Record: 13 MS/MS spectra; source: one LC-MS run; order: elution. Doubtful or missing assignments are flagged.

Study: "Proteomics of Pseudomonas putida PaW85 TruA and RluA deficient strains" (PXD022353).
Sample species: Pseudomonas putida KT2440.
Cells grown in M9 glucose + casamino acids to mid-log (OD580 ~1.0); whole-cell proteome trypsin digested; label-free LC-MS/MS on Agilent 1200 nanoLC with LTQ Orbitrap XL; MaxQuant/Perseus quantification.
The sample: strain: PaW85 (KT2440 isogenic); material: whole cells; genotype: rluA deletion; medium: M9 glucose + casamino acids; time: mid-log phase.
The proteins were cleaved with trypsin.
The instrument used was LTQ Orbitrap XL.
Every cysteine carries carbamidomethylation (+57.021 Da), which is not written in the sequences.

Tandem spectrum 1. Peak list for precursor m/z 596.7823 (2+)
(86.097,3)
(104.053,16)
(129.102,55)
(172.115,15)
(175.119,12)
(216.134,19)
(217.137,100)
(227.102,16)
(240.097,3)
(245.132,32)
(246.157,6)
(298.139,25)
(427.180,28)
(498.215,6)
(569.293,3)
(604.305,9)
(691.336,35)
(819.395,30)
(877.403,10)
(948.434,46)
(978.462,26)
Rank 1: MLEQSTQEAR (prob. 99%)
Peak labels: y1 +R = 175.119, y2 +A = 246.157, y5 +TQE = 604.305, y6 +S = 691.336, y7 +Q = 819.395, y8 +E = 948.434, b2 +ML = 245.132, a2 = 217.137, L/I immonium = 86.097, M immonium = 104.053

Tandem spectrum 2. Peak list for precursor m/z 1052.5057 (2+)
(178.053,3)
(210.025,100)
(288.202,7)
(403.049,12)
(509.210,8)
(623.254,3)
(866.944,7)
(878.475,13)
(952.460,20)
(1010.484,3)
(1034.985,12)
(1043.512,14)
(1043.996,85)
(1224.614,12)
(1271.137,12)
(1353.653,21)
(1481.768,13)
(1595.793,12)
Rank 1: AEGNHNKETLNYTQSELR (prob. 90%)
Peak labels: y2 +LR = 288.202, y8 = 1010.484, y10 +TL = 1224.614, y11 +E = 1353.653, y12 +K = 1481.768, y13 +N = 1595.793, y16++ +GNH = 952.460, b5 = 509.210, b6 +N = 623.254, precursor-NH3++ = 1043.996

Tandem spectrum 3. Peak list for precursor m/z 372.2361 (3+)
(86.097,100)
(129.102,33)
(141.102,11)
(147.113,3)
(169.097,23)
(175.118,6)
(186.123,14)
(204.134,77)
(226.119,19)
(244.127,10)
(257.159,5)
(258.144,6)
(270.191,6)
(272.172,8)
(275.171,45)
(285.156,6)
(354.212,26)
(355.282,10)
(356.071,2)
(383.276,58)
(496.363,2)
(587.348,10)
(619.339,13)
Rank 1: RLLLGSTVQK (prob. 99%)
Peak labels: y1 +K = 147.113, y2 +Q = 275.171, y6 = 619.339, b2 +RL = 270.191, b3 +L = 383.276, b4 +L = 496.363, y1-H2O = 129.102, y2-H2O = 257.159, y2-NH3 = 258.144, a3 = 355.282, L/I immonium = 86.097

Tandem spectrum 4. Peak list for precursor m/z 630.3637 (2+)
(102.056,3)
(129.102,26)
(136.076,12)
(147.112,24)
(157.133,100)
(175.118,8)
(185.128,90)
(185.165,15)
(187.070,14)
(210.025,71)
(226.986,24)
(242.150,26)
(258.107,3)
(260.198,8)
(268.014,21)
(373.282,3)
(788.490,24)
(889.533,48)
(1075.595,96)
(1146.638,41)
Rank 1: IAGETSNTLLLK (prob. 50%); alternatively LAGETSNTLLLK (prob. 50%)
The sequence fits with Ile and with Leu.
Peak labels under the best match: y1 +K = 147.112, y2 +L = 260.198, y3 +L = 373.282, y7 = 788.490, y8 +T = 889.533, y10 +GE = 1075.595, y11 +A = 1146.638, b2 +IA = 185.128, b3 +G = 242.150, y1-H2O = 129.102, a2 = 157.133, internal GE = 187.070, internal AGE = 258.107, E immonium = 102.056

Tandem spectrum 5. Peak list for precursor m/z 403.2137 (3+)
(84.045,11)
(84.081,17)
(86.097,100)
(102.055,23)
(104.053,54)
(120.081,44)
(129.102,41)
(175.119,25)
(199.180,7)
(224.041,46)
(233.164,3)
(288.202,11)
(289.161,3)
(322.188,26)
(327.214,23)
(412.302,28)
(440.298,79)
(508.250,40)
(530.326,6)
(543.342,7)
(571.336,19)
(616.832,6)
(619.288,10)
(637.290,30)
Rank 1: RGLLMEGEFR (prob. 99%)
Peak labels: y1 +R = 175.119, y2 +F = 322.188, y4 +GE = 508.250, y5 +E = 637.290, b3 +RGL = 327.214, b4 +L = 440.298, b5 +M = 571.336, y5-H2O = 619.288, a4 = 412.302, a5 = 543.342, E-H2O immonium = 84.045, L/I immonium = 86.097, E immonium = 102.055, M immonium = 104.053, F immonium = 120.081

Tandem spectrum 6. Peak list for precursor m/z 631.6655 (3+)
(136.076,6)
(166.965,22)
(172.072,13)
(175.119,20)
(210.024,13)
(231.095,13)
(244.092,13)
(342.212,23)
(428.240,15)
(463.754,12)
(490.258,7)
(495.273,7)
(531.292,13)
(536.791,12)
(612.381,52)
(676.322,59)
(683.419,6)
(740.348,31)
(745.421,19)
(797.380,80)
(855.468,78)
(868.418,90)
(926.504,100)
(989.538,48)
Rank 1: RLAASLAGDAVAGPGFEYK (prob. 90%)
Peak labels: y7 = 797.380, y8 +A = 868.418, b6 = 612.381, b7 +A = 683.419, b7++ = 342.212, b9 +GD = 855.468, b9++ = 428.240, b10 +A = 926.504, b10++ = 463.754, internal AGD = 244.092, Y immonium = 136.076

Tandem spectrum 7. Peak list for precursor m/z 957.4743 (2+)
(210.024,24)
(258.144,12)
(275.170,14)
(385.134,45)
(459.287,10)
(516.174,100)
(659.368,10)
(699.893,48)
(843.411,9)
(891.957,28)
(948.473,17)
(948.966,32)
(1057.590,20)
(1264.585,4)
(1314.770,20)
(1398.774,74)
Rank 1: MPGDDPMLGNKVAEALQK (prob. 90%)
Peak labels: y2 +QK = 275.170, y4 +AL = 459.287, y6 +AE = 659.368, y10 = 1057.590, y13 +PML = 1398.774, y13++ = 699.893, y16++ +GDD = 843.411, y17++ +P = 891.957, b5 = 516.174, y2-NH3 = 258.144, precursor-H2O++ = 948.473, precursor-NH3++ = 948.966, internal PGDD = 385.134

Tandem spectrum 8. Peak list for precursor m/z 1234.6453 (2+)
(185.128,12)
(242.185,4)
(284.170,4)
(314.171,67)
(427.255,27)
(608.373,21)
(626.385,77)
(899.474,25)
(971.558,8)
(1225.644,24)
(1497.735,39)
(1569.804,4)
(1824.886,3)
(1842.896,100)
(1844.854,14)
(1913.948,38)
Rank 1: AIEIKAPTFPESVADGTVATWHK (prob. 90%)
Peak labels: y2 +HK = 284.170, y8 = 899.474, y14 = 1497.735, y17 +PTF = 1842.896, y18 +A = 1913.948, b2 +AI = 185.128, b3 +E = 314.171, b4 +I = 427.255, b6 +KA = 626.385, b9 +PTF = 971.558, b15 = 1569.804, y17-H2O = 1824.886, b6-H2O = 608.373, precursor-H2O++ = 1225.644, internal IK = 242.185

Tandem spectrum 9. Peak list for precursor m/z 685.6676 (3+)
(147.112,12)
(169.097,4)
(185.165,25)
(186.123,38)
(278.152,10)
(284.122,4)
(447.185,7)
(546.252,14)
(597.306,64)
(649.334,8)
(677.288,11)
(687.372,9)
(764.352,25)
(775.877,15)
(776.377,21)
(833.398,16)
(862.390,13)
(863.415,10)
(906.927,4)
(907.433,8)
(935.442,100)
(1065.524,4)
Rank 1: GKGFDLEDFRDQLQQMK (prob. 90%)
Peak labels: y1 +K = 147.112, y2 +M = 278.152, y9++ = 597.306, y12++ +LED = 775.877, y13++ +D = 833.398, y14++ +F = 906.927, y15++ +G = 935.442, b2 +GK = 186.123, b8 = 862.390, b2-NH3 = 169.097, y12++ M+1 = 776.377

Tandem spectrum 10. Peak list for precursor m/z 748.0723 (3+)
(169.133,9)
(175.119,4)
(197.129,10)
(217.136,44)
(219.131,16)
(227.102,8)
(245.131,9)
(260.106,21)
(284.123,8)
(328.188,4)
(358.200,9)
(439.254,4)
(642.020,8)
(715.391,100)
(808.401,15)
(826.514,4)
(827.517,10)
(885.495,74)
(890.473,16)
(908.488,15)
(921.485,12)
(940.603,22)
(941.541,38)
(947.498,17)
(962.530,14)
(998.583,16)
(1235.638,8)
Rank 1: GHLSPLDGLGPEAIGIPQLMAR (prob. 90%)
Peak labels: y1 +R = 175.119, y6 = 715.391, y6++ = 358.200, y8 +GI = 885.495, y9 +I = 998.583, b9 = 890.473, b10 +G = 947.498, internal LM-CO = 217.136, internal PE = 227.102, internal LM = 245.131, internal GPE = 284.123

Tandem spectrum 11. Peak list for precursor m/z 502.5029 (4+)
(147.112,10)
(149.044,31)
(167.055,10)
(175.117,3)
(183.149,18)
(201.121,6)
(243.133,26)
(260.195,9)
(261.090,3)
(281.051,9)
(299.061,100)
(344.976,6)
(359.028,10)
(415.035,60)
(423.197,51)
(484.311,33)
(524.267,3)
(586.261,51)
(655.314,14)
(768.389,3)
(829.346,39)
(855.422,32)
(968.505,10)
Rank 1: HVDAYAGDPILSLMETFK (prob. 99%)
Peak labels: y1 +K = 147.112, y4 +ETF = 524.267, y5 +M = 655.314, y6 +L = 768.389, y7 +S = 855.422, y8 +L = 968.505, b4 = 423.197, b5 +Y = 586.261, b8 +AGD = 829.346

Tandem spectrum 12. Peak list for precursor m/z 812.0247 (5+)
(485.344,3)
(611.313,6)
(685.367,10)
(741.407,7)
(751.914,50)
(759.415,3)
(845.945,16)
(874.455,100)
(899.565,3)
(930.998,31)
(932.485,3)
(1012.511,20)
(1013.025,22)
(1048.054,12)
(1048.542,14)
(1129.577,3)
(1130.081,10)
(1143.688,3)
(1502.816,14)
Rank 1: TGVSLSTLGPGATNLVTASAYAYLGGMPMMMITGQKPIKK (prob. 90%)
Peak labels: y4 = 485.344, y8 = 899.565, y10 +MI = 1143.688, y13 +PMM = 1502.816, y13++ = 751.914, y15++ +GM = 845.945, y16++ +G = 874.455, y17++ +L = 930.998, y19++ +AY = 1048.054, y20++ +Y = 1129.577, y30+++ = 1048.542, b8 = 759.415, b8-H2O = 741.407

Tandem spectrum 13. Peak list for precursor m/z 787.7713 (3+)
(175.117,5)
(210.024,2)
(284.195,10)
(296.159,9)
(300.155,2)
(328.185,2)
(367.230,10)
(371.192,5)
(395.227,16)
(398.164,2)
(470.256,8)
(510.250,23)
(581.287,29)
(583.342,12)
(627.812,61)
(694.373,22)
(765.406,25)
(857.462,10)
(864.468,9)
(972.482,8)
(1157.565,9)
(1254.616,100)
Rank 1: QALVDALAVLLPGQDFQFFLR (prob. 90%)
Peak labels: y1 +R = 175.117, y6 = 857.462, y7 +D = 972.482, y9 +GQ = 1157.565, y10 +P = 1254.616, y10++ = 627.812, b3-NH3 = 296.159, b4-NH3 = 395.227, b5-NH3 = 510.250, b6-NH3 = 581.287, b7-NH3 = 694.373, b8-NH3 = 765.406, b9-NH3 = 864.468, internal ALV = 284.195, internal DAL = 300.155, internal LVD = 328.185, internal DALA = 371.192, internal PGQD = 398.164